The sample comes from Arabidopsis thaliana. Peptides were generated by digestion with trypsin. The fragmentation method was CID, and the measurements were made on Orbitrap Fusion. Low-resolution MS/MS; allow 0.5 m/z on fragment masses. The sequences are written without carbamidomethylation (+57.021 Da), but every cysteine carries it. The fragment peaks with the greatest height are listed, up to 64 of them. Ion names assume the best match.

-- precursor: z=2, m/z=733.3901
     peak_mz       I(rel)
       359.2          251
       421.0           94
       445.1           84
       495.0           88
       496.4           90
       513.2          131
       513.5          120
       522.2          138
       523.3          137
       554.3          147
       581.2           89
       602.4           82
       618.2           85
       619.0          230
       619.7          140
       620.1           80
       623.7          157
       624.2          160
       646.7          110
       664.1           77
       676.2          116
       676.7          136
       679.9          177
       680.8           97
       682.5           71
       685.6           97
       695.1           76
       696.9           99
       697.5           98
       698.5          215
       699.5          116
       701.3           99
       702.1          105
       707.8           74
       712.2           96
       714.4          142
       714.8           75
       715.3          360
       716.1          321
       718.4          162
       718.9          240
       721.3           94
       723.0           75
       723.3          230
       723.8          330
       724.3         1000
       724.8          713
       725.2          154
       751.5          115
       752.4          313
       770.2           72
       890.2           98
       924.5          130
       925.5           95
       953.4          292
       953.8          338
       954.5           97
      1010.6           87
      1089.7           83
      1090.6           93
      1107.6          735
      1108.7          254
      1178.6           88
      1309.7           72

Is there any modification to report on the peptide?
No, nothing to report.

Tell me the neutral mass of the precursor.
Using (m/z − 1.00728) × 2, the mass is 1464.766 Da.

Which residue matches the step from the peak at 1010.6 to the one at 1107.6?
A gap of 97.0 fits proline (P), residue mass 97.1.

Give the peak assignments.
ion	m/z
b3+	359.2
b5-NH3+ or y5-NH3+	496.4
b5+ or y5+	513.2
y13++	554.3
b8+	714.4
precursor-H2O++	724.3
y8+	752.4
y11+	953.8
y12+	1010.6
y13-NH3+	1090.6
y13+	1107.6
y13+ M+1	1108.7
b14+	1178.6

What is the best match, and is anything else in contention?
AMRPGGGSPAAPAGLR
Reliability: 0.99